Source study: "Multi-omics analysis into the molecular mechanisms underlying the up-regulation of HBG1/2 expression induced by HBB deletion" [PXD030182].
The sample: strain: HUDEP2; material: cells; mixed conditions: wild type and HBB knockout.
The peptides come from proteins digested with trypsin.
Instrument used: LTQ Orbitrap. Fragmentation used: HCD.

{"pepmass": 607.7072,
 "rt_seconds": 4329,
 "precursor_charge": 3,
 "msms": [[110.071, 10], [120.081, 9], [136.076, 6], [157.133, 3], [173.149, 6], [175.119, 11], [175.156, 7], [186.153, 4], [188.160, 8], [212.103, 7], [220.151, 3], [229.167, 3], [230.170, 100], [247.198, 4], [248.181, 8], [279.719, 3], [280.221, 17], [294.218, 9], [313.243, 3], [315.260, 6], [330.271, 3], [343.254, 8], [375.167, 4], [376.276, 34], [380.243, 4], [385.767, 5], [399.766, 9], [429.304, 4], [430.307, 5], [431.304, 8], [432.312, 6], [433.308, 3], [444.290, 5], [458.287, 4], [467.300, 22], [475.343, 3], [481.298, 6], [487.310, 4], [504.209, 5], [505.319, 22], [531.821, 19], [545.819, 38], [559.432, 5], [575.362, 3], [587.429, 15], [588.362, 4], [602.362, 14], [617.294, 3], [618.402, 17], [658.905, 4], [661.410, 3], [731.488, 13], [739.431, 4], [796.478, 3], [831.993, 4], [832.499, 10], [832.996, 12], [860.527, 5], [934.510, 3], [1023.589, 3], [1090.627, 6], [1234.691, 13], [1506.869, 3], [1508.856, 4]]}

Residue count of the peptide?
The peptide has 9 residues.

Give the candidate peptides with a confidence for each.
(tmt)-K(tmt)PNYELLEK(tmt) (confidence 0.99)

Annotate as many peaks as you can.
Imm-Y (136.076) | cleaved tag (230.170) | b1 2+ (294.218) | int. PNY (375.167) | y1 (376.276) | b3 2+ (399.766) | b4 2+ (481.298) | y2-H2O (487.310) | int. PNYE (504.209) | y2 (505.319) | b5 2+ (545.819) | a1 (559.432) | b1 (587.429) | b6 2+ (602.362) | int. PNYEL (617.294) | y3 (618.402) | b7 2+ (658.905) | y4 (731.488) | y5 (860.527) | y6 (1023.589) | b5 (1090.627) | y8 (1234.691)

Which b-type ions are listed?
b1, b3, b4, b5, b6 and b7.